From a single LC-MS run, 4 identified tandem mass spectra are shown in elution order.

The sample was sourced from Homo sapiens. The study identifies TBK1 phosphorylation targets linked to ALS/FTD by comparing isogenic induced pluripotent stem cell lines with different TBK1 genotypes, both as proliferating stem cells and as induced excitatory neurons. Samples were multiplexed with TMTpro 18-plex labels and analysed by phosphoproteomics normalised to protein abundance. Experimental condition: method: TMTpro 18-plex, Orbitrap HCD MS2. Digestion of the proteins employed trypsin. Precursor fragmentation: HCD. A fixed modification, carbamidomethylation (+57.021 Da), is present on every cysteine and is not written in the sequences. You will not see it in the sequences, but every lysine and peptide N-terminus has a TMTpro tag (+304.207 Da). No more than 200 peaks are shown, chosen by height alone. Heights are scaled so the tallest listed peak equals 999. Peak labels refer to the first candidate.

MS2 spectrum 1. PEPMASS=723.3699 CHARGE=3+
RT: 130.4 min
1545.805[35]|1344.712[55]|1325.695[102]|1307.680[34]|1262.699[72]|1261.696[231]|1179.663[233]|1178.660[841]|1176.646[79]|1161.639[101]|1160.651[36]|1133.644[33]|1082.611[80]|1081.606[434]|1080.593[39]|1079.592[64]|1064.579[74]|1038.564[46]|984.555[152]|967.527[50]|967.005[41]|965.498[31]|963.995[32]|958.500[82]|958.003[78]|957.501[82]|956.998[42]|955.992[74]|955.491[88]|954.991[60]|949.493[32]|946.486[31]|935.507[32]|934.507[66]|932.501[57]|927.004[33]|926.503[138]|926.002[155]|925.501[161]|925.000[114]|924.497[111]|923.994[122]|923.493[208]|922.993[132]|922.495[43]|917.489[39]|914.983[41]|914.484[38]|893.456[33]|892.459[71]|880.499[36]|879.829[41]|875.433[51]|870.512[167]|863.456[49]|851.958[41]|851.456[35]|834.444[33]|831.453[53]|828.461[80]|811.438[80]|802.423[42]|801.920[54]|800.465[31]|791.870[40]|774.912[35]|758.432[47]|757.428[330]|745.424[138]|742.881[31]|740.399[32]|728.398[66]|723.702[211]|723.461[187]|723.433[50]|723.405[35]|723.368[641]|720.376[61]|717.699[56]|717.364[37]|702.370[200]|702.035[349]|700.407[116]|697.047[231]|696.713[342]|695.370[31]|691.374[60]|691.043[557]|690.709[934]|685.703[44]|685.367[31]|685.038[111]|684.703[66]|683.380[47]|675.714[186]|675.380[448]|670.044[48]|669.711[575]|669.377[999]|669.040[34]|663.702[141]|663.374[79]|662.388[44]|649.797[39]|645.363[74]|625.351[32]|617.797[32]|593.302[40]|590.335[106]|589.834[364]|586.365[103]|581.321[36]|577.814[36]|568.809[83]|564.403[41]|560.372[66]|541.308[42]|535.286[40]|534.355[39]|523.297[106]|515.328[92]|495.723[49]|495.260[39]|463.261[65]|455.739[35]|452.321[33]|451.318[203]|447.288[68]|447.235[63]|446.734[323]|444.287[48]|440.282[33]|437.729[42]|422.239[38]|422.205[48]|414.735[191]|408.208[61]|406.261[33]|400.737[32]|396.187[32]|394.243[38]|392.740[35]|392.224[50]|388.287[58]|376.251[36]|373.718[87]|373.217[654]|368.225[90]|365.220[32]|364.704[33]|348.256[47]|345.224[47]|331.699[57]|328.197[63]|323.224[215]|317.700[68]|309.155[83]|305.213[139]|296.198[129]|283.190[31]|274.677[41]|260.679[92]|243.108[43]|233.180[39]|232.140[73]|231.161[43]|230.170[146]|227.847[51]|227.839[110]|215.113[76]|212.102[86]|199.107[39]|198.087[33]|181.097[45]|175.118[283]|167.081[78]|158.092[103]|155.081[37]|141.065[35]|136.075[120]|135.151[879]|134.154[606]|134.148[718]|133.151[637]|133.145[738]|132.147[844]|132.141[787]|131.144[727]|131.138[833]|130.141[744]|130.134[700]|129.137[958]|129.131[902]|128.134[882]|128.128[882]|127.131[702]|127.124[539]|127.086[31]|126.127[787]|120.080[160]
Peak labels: 175.118 (y_1 +R); 232.140 (y_2 +G); 345.224 (y_3 +L); 515.328 (y_5 +GL); 586.365 (y_6 +A); 700.407 (y_7 +N); 757.428 (y_8 +G); 870.512 (y_9 +L); 984.555 (y_10 +N); 1081.606 (y_11 +P); 541.308 (y_11(2+)); 1178.660 (y_12 +P); 589.834 (y_12(2+)); 1325.695 (y_13 +M[+15.9949]); 231.161 (b_1(2+) +R); 274.677 (b_2(2+) +S); 662.388 (b_3 +N); 331.699 (b_3(2+)); 422.205 (b_4(2+) +T[+79.9663]); 495.723 (b_5(2+) +M[+15.9949]); 649.797 (b_8(2+) +PPN); 791.870 (b_11(2+) +LGN); 158.092 (y_1-NH3); 215.113 (y_2-NH3); 328.197 (y_3-NH3); 683.380 (y_7-NH3); 740.399 (y_8-NH3); 967.527 (y_10-NH3); 1064.579 (y_11-NH3); 1161.639 (y_12-NH3); 581.321 (y_12-NH3(2+)); 1261.696 (y_13-CH4SO); 645.363 (b_3-NH3); 745.424 (b_4-H3PO4); 373.217 (b_4-H3PO4(2+)); 892.459 (b_5-H3PO4); 446.734 (b_5-H3PO4(2+)); 495.260 (b_6-H3PO4(2+)); 742.881 (b_11-H3PO4(2+)); 863.456 (b_14-H3PO4(2+)); 690.709 (p-H3PO4(3+)); 702.035 (p-CH4SO(3+)); 717.364 (p-H2O(3+)); 717.699 (p-NH3(3+)); 723.368 (p(3+)); 212.102 (internal-PN); 243.108 (internal-GNA); 309.155 (internal-PPN); 422.239 (internal-PPNL); 593.302 (internal-PPNLGN); 305.213 (whole tag); 126.127 (reporter ion); 127.124 (reporter ion); 127.131 (reporter ion); 128.128 (reporter ion); 128.134 (reporter ion); 129.131 (reporter ion); 129.137 (reporter ion); 130.134 (reporter ion); 130.141 (reporter ion); 131.138 (reporter ion); 131.144 (reporter ion); 132.141 (reporter ion); 132.147 (reporter ion); 133.145 (reporter ion); 133.151 (reporter ion); 134.148 (reporter ion); 134.154 (reporter ion); 135.151 (reporter ion); 373.718 (b_4-H3PO4(2+) 13C); 447.235 (b_5-H3PO4(2+) 13C); 590.335 (y_12(2+) 13C); 691.043 (p-H3PO4(3+) 13C); 691.374 (p-H3PO4(3+) 13C2); 702.370 (p-CH4SO(3+) 13C); 758.432 (y_8 13C); 893.456 (b_5-H3PO4 13C); 1082.611 (y_11 13C); 1179.663 (y_12 13C); 1262.699 (y_13-CH4SO 13C)
Matches:
  RSNT[+79.9663]M[+15.9949]PPNLGNAGLLGR, probability 99%
Formula: C81[13C]7H152N27[15N]2O30PS
Explained intensity: 69%
Cleavages seen: 15 of 16
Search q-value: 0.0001
Order not shown by the fragments: G13-L14

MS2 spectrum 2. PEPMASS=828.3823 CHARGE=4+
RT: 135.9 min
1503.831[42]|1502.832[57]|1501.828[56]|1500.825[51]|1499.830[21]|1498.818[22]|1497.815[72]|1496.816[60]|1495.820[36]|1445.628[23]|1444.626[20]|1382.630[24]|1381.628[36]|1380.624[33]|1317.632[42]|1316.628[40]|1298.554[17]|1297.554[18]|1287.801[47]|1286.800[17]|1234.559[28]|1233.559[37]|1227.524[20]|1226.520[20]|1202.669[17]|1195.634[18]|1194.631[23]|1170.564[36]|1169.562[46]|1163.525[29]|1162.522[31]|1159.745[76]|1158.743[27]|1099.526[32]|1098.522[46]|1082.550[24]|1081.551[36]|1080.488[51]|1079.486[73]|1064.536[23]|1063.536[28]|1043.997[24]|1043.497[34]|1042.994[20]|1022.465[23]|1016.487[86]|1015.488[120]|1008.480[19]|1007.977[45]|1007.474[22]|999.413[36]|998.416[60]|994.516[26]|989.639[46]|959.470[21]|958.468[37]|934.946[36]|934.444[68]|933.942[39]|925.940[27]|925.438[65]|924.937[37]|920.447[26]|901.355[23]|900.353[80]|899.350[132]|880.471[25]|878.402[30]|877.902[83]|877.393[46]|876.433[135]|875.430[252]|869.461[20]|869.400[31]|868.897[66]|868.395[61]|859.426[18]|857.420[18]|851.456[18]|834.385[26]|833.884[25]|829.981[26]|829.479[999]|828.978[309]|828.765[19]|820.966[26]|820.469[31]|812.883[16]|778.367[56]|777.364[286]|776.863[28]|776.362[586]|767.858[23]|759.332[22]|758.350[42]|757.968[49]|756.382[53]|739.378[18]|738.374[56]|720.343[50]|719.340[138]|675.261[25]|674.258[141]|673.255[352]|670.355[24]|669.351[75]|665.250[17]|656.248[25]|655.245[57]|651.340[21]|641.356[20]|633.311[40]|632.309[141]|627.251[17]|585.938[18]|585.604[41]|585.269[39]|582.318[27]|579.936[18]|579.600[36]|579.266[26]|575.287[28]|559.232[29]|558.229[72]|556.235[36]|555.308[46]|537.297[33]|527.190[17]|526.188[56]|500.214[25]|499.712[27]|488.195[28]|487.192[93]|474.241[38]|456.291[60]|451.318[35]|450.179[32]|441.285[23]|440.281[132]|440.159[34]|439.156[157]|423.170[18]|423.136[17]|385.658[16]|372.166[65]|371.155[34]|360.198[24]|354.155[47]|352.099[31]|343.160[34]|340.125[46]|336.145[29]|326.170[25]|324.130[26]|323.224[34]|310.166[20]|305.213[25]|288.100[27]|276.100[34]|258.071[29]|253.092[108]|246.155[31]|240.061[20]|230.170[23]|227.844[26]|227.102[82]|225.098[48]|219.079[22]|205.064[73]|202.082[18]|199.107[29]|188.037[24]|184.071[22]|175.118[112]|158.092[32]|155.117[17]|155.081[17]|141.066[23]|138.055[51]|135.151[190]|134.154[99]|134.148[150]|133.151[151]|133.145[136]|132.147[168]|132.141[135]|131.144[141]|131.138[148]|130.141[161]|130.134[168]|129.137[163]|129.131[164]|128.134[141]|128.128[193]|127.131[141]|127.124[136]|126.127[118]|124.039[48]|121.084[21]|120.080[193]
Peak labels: 175.118 (y_1 +R); 246.155 (y_2 +A); 360.198 (y_3 +N); 474.241 (y_4 +N); 575.287 (y_5 +T); 632.309 (y_6 +G); 719.340 (y_7 +S); 776.362 (y_8 +G); 875.430 (y_9 +V); 1022.465 (y_10 +M[+15.9949]); 1079.486 (y_11 +G); 1226.520 (y_12 +M[+15.9949]); 1297.554 (y_13 +A); 1444.626 (y_14 +F); 833.884 (b_12(2+)); 877.393 (b_13(2+) +S); 933.942 (b_14(2+) +I); 1007.474 (b_15(2+) +F); 1042.994 (b_16(2+) +A); 158.092 (y_1-NH3); 758.350 (y_8-H2O); 759.332 (y_8-NH3); 857.420 (y_9-H2O); 958.468 (y_10-CH4SO); 1015.488 (y_11-CH4SO); 1162.522 (y_12-CH4SO); 1233.559 (y_13-CH4SO); 1380.624 (y_14-CH4SO); 767.858 (b_11-H2O(2+)); 868.395 (b_13-H2O(2+)); 924.937 (b_14-H2O(2+)); 184.071 (internal-GSG-H2O); 202.082 (internal-GSG); 276.100 (internal-AM[+15.9949]G); 324.130 (internal-HDA); 326.170 (internal-PEV); 340.125 (internal-SHD); 352.099 (internal-M[+15.9949]GM[+15.9949]); 423.136 (internal-AM[+15.9949]GM[+15.9949]); 423.170 (internal-FAM[+15.9949]G); 439.156 (internal-HDAD); 120.080 (Imm-F); 305.213 (whole tag); 126.127 (reporter ion); 127.124 (reporter ion); 127.131 (reporter ion); 128.128 (reporter ion); 128.134 (reporter ion); 129.131 (reporter ion); 129.137 (reporter ion); 130.134 (reporter ion); 130.141 (reporter ion); 131.138 (reporter ion); 131.144 (reporter ion); 132.141 (reporter ion); 132.147 (reporter ion); 133.145 (reporter ion); 133.151 (reporter ion); 134.148 (reporter ion); 134.154 (reporter ion); 135.151 (reporter ion); 121.084 (Imm-F 13C); 440.159 (internal-HDAD 13C); 633.311 (y_6 13C); 720.343 (y_7 13C); 777.364 (y_8 13C); 778.367 (y_8 13C2); 834.385 (b_12(2+) 13C); 868.897 (b_13-H2O(2+) 13C); 869.400 (b_13-H2O(2+) 13C2); 876.433 (y_9 13C); 877.902 (b_13(2+) 13C); 878.402 (b_13(2+) 13C2); 925.438 (b_14-H2O(2+) 13C); 925.940 (b_14-H2O(2+) 13C2); 934.444 (b_14(2+) 13C); 934.946 (b_14(2+) 13C2); 959.470 (y_10-CH4SO 13C); 1007.977 (b_15(2+) 13C); 1008.480 (b_15(2+) 13C2); 1016.487 (y_11-CH4SO 13C); 1043.497 (b_16(2+) 13C); 1043.997 (b_16(2+) 13C2); 1080.488 (y_11 13C); 1163.525 (y_12-CH4SO 13C); 1227.524 (y_12 13C); 1234.559 (y_13-CH4SO 13C); 1298.554 (y_13 13C); 1381.628 (y_14-CH4SO 13C); 1382.630 (y_14-CH4SO 13C2); 1445.628 (y_14 13C)
Matches:
  FSHDADPEVSYNSIFAM[+15.9949]GM[+15.9949]VGSGTNNAR, probability 99%
Formula: C134[13C]7H213N37[15N]2O49S2
Explained intensity: 55%
Cleavages seen: 16 of 27
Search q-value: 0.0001
Order not shown by the fragments: F1-N12

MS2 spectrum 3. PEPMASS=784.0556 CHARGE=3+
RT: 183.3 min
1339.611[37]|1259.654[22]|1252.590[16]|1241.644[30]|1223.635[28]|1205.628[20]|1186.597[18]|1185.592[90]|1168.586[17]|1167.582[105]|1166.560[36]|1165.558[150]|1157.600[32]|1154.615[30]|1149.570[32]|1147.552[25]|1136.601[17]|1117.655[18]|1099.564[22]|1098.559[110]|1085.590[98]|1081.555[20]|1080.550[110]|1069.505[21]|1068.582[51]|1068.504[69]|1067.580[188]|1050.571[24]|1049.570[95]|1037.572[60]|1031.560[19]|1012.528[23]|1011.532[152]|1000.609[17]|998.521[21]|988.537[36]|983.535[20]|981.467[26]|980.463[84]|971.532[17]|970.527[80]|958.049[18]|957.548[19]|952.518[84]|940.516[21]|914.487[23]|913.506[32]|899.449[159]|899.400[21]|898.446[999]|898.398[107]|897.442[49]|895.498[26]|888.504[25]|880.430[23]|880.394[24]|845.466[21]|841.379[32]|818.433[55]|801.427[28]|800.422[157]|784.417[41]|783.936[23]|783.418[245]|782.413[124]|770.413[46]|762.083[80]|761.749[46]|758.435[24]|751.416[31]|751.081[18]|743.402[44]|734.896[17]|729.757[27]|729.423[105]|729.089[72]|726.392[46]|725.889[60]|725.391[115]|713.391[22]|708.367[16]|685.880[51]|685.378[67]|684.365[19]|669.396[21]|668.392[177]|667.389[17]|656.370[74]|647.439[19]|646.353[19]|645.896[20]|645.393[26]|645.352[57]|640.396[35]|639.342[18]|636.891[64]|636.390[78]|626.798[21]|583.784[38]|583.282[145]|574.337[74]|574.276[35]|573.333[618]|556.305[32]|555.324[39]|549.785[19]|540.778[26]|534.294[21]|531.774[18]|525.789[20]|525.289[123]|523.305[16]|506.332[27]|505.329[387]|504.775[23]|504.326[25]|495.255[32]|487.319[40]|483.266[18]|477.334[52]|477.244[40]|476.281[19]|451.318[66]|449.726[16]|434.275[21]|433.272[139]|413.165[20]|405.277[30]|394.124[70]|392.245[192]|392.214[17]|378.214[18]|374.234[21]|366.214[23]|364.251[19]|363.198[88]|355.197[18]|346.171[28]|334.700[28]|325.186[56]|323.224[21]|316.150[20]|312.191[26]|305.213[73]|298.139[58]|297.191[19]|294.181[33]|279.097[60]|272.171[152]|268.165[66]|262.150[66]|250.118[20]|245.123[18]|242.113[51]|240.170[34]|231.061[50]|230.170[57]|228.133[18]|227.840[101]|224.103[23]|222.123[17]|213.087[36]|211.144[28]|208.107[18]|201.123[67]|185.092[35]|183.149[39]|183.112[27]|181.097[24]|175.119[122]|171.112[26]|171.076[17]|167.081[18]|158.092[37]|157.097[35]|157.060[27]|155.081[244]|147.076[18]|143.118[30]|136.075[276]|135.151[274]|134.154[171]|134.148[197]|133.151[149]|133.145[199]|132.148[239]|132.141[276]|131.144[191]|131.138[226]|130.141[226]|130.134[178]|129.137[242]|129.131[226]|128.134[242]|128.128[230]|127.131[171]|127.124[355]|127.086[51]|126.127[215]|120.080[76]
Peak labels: 175.119 (y_1 +R); 262.150 (y_2 +S); 363.198 (y_3 +T); 476.281 (y_4 +L); 573.333 (y_5 +P); 841.379 (y_7 +ST[+79.9663]); 898.398 (y_8 +G); 1068.504 (y_10 +GL); 1165.558 (y_11 +P); 583.282 (y_11(2+)); 1252.590 (y_12 +S); 626.798 (y_12(2+)); 1339.611 (y_13 +S); 392.245 (b_1 +S); 505.329 (b_2 +I); 668.392 (b_3 +Y); 898.446 (b_5 +DD); 1011.532 (b_6 +I); 1098.559 (b_7 +S); 1185.592 (b_8 +S); 158.092 (y_1-NH3); 245.123 (y_2-NH3); 346.171 (y_3-NH3); 555.324 (y_5-H2O); 556.305 (y_5-NH3); 656.370 (y_6-H3PO4); 743.402 (y_7-H3PO4); 800.422 (y_8-H3PO4); 880.394 (y_8-H2O); 913.506 (y_9-H3PO4); 970.527 (y_10-H3PO4); 1067.580 (y_11-H3PO4); 1147.552 (y_11-H2O); 534.294 (y_11-H3PO4(2+)); 574.276 (y_11-H2O(2+)); 1154.615 (y_12-H3PO4); 1241.644 (y_13-H3PO4); 487.319 (b_2-H2O); 880.430 (b_5-H2O); 1080.550 (b_7-H2O); 1167.582 (b_8-H2O); 364.251 (a_1); 477.334 (a_2); 640.396 (a_3); 983.535 (a_6); 1157.600 (a_8); 127.086 (internal-PG-CO); 143.118 (internal-GL-CO); 155.081 (internal-PG); 157.097 (internal-SP-CO); 167.081 (internal-SP-H2O); 171.112 (internal-GL); 183.112 (internal-IS-H2O); 183.149 (internal-PL-CO); 185.092 (internal-SP); 201.123 (internal-IS); 211.144 (internal-PL); 224.103 (internal-SPG-H2O); 228.133 (internal-GLG); 231.061 (internal-DD); 242.113 (internal-SPG); 268.165 (internal-PGL); 279.097 (internal-YD); 294.181 (internal-PLT-H2O); 298.139 (internal-DIS-H2O); 312.191 (internal-PLT); 316.150 (internal-DIS); 325.186 (internal-PGLG); 355.197 (internal-SPGL); 394.124 (internal-YDD); 136.075 (Imm-Y); 305.213 (whole tag); 126.127 (reporter ion); 127.124 (reporter ion); 127.131 (reporter ion); 128.128 (reporter ion); 128.134 (reporter ion); 129.131 (reporter ion); 129.137 (reporter ion); 130.134 (reporter ion); 130.141 (reporter ion); 131.138 (reporter ion); 131.144 (reporter ion); 132.141 (reporter ion); 132.148 (reporter ion); 133.145 (reporter ion); 133.151 (reporter ion); 134.148 (reporter ion); 134.154 (reporter ion); 135.151 (reporter ion); 506.332 (b_2 13C); 574.337 (y_5 13C); 583.784 (y_11(2+) 13C); 669.396 (b_3 13C); 801.427 (y_8-H3PO4 13C); 899.400 (y_8 13C); 899.449 (b_5 13C); 971.532 (y_10-H3PO4 13C); 1012.528 (b_6 13C); 1068.582 (y_11-H3PO4 13C); 1069.505 (y_10 13C); 1081.555 (b_7-H2O 13C); 1099.564 (b_7 13C); 1166.560 (y_11 13C); 1168.586 (b_8-H2O 13C); 1186.597 (b_8 13C)
Matches:
  SIYDDISSPGLGST[+79.9663]PLTSR, probability 95%
Formula: C92[13C]7H162N23[15N]2O38P
Explained intensity: 74%
Cleavages seen: 15 of 18
Order not shown by the fragments: G10-L11, S13-T14

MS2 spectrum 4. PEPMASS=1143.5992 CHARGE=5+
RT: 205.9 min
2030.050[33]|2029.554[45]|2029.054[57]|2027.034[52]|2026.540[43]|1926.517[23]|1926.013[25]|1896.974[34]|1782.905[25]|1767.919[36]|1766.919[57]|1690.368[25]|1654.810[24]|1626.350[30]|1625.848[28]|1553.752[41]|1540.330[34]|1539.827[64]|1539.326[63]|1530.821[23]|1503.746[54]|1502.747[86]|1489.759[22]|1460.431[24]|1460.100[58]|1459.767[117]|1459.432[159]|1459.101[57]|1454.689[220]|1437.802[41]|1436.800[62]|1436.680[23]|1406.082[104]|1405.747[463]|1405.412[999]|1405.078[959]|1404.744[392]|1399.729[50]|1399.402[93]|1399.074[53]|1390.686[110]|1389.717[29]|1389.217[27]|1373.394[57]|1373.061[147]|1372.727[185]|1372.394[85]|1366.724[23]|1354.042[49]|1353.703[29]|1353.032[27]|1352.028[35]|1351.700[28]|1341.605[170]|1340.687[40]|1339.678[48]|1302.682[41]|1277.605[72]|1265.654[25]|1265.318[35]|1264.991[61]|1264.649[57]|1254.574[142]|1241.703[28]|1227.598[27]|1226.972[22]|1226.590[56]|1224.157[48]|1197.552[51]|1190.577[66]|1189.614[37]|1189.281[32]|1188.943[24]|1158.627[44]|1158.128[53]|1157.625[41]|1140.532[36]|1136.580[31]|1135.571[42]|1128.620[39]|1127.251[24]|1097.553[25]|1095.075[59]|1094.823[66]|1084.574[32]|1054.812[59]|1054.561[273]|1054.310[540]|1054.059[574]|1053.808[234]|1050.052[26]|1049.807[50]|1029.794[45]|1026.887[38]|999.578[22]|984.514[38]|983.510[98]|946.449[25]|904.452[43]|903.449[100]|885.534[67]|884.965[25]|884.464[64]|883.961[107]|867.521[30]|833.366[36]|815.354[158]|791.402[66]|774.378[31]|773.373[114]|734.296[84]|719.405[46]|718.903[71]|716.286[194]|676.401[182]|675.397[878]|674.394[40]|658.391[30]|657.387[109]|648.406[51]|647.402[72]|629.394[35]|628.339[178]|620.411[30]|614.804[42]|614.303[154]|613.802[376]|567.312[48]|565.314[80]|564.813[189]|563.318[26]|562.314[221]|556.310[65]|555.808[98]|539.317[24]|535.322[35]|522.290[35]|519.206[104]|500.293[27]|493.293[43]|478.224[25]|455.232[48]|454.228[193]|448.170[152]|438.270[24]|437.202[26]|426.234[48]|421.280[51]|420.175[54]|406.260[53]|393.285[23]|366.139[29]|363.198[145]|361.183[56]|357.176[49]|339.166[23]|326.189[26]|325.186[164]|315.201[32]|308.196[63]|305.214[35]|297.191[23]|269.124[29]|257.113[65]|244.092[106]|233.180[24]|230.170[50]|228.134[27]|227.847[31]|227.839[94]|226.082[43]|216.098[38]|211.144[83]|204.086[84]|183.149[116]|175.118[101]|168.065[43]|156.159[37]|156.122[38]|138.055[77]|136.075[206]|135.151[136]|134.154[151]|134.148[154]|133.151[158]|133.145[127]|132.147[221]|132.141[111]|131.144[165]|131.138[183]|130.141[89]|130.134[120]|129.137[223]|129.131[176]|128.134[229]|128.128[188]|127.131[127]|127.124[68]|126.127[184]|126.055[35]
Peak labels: 175.118 (y_1 +R); 363.198 (y_3 +TS); 478.224 (y_4 +D); 903.449 (y_8); 1436.800 (y_10 +TK); 718.903 (y_10(2+)); 1766.919 (y_14); 883.961 (y_14(2+)); 1157.625 (y_16(2+) +KD); 1539.326 (y_20(2+)); 1782.905 (y_24(2+)); 1188.943 (y_24(3+)); 1264.649 (y_26(3+) +NL); 1372.394 (y_29(3+) +PLI); 1404.744 (y_30(3+) +P); 1459.101 (y_31(3+) +Y); 406.260 (b_1 +T); 493.293 (b_2 +S); 773.373 (b_4 +S[+79.9663]I); 983.510 (b_6 +PL); 1097.553 (b_7 +N); 1226.590 (b_8 +E); 1339.678 (b_9 +L); 1502.747 (b_10 +Y); 1530.821 (y_20-NH3(2+)); 562.314 (b_3-H3PO4); 675.397 (b_4-H3PO4); 885.534 (b_6-H3PO4); 999.578 (b_7-H3PO4); 1128.620 (b_8-H3PO4); 1241.703 (b_9-H3PO4); 216.098 (internal-GSA); 308.196 (internal-PPL); 325.186 (internal-PLN); 339.166 (internal-LNE-H2O); 357.176 (internal-LNE); 421.280 (internal-PPLI); 426.234 (internal-PTQV); 438.270 (internal-IPLN); 454.228 (internal-PLNE); 535.322 (internal-PPLIN); 567.312 (internal-PLNEL); 648.406 (internal-PPLINL); 136.075 (Imm-Y); 305.214 (whole tag); 126.127 (reporter ion); 127.124 (reporter ion); 127.131 (reporter ion); 128.128 (reporter ion); 128.134 (reporter ion); 129.131 (reporter ion); 129.137 (reporter ion); 130.134 (reporter ion); 130.141 (reporter ion); 131.138 (reporter ion); 131.144 (reporter ion); 132.141 (reporter ion); 132.147 (reporter ion); 133.145 (reporter ion); 133.151 (reporter ion); 134.148 (reporter ion); 134.154 (reporter ion); 135.151 (reporter ion); 326.189 (internal-PLN 13C); 455.232 (internal-PLNE 13C); 563.318 (b_3-H3PO4 13C); 676.401 (b_4-H3PO4 13C); 719.405 (y_10(2+) 13C); 774.378 (b_4 13C); 884.464 (y_14(2+) 13C); 884.965 (y_14(2+) 13C2); 904.452 (y_8 13C); 984.514 (b_6 13C); 1158.128 (y_16(2+) 13C); 1158.627 (y_16(2+) 13C2); 1189.281 (y_24(3+) 13C); 1189.614 (y_24(3+) 13C2); 1227.598 (b_8 13C); 1264.991 (y_26(3+) 13C); 1265.318 (y_26(3+) 13C2); 1265.654 (y_26(3+) 13C3); 1340.687 (b_9 13C); 1372.727 (y_29(3+) 13C); 1373.061 (y_29(3+) 13C2); 1373.394 (y_29(3+) 13C3); 1405.078 (y_30(3+) 13C); 1405.412 (y_30(3+) 13C2); 1405.747 (y_30(3+) 13C3); 1437.802 (y_10 13C); 1459.432 (y_31(3+) 13C); 1459.767 (y_31(3+) 13C2); 1460.100 (y_31(3+) 13C3); 1503.746 (b_10 13C); 1539.827 (y_20(2+) 13C); 1540.330 (y_20(2+) 13C2); 1767.919 (y_14 13C)
Matches:
  TSS[+79.9663]IPLNELYPPLINLWEGDSEKDKDGSADTKPTQVDTSR, probability 90%
Formula: C223[13C]28H403N54[15N]8O85P
Explained intensity: 59%
Cleavages seen: 19 of 39
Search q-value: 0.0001
Order not shown by the fragments: S3-I4, P5-L6, P12-I14, N15-L16, W17-D20, S21-D24, K25-D26, G27-D30, T31-K32, P33-V36, T38-S39